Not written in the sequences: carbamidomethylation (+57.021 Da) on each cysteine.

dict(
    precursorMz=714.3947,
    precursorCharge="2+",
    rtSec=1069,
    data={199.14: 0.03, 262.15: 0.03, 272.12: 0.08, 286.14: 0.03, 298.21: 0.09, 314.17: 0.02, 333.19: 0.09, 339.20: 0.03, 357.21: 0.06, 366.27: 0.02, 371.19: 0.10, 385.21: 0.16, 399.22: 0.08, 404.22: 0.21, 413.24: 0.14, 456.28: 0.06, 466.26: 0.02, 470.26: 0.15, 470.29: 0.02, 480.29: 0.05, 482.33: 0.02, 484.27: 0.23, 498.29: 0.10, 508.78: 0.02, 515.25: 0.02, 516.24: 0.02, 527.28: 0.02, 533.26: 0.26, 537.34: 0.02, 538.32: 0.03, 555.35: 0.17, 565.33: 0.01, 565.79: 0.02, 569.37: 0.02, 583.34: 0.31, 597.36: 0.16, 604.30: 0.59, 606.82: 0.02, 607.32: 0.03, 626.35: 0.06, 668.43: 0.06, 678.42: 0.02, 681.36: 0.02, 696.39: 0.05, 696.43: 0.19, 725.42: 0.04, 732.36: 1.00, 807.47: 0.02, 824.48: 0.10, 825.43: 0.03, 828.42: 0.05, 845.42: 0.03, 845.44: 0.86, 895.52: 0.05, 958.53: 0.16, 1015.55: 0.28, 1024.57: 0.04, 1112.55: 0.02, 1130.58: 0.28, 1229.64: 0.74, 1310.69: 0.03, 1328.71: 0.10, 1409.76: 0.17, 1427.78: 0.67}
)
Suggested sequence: VVVDGLLQAEAASR (confidence 99%)
Modified residues: none | Chemical formula: C61H106N18O21 | Monoisotopic mass: 1426.7780 Da | Intensity explained: 84% | Source protein: Efflux transporter, RND family, MFP subunit (Amuc_0219, B2UMB3) | Precursor neutral mass: 1426.775 Da | Order not fixed by the main ion series: S13-R14
Assigned peaks:
m/z 199.14: b2
m/z 262.15: y2
m/z 272.12: int. VDG
m/z 298.21: b3
m/z 333.19: y3
m/z 371.19: int. VVDG
m/z 385.21: int. VDGL
m/z 399.22: int. DGLL
m/z 404.22: y4
m/z 413.24: b4
m/z 470.26: b5
m/z 515.25: y5-H2O
m/z 516.24: y5-NH3
m/z 533.26: y5
m/z 555.35: a6
m/z 565.33: b6-H2O
m/z 565.79: y11++
m/z 583.34: b6
m/z 604.30: y6
m/z 668.43: a7
m/z 678.42: b7-H2O
m/z 696.43: b7
m/z 732.36: y7
m/z 807.47: b8-NH3
m/z 824.48: b8
m/z 828.42: y8-NH3
m/z 845.44: y8
m/z 895.52: b9
m/z 958.53: y9
m/z 1015.55: y10
m/z 1024.57: b10
m/z 1130.58: y11
m/z 1229.64: y12
m/z 1310.69: y13-H2O
m/z 1328.71: y13
m/z 1427.78: precursor

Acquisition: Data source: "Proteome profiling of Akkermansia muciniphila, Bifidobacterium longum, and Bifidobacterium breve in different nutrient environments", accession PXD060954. The sample was sourced from Akkermansia muciniphila ATCC BAA-835. Sample details: strain: ATCC BAA-835; treatment: monoculture; medium: BHI base medium; material: cell pellet; time: 24 h. Peptides were produced with trypsin as the protease. Spectrometer: timsTOF Pro.